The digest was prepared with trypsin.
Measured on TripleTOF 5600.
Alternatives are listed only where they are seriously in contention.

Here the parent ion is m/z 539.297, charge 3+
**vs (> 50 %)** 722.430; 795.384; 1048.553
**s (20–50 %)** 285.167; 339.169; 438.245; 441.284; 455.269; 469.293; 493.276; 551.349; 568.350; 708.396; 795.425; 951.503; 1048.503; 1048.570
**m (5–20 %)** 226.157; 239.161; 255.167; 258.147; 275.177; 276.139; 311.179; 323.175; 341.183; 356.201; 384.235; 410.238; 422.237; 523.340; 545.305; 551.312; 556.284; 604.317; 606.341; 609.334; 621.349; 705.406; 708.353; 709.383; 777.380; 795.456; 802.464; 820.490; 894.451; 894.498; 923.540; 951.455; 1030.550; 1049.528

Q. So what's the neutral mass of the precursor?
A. Taking the proton mass 1.00728 off the m/z and then multiplying by 3 gives 1614.869 Da.

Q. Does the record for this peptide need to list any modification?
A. No reportable modification.

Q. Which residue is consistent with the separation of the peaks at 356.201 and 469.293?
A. With a residue mass of 113.084, leucine or isoleucine (L/I) matches the gap of 113.092.

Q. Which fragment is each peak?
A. 275.18: y2 +QK, 422.24: y3 +F, 493.28: y4 +A, 621.35: y5 +Q, 311.18: y5^2+, 708.35: y6 +S, 795.38: y7 +S, 894.45: y8 +V, 951.50: y9 +G, 1048.55: y10 +P, 356.20: b4, 469.29: b5 +L, 568.35: b6 +V, 722.43: b8 +PG, 258.15: y2-NH3, 604.32: y5-NH3, 777.38: y7-H2O, 1030.55: y10-H2O, 339.17: b4-NH3, 551.31: b6-NH3, 705.41: b8-NH3, 441.28: a5, 276.14: internal FQ, 341.18: internal PGVS, 384.24: internal NGLV, 556.28: internal PGVSSQ

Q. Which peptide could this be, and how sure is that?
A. IANGLVPGVSSQAFQK
Match probability: 90%

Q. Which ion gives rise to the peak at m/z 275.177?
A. For m/z 275.177, the assignment is y2: the last 2 residues (QK), charge 1+.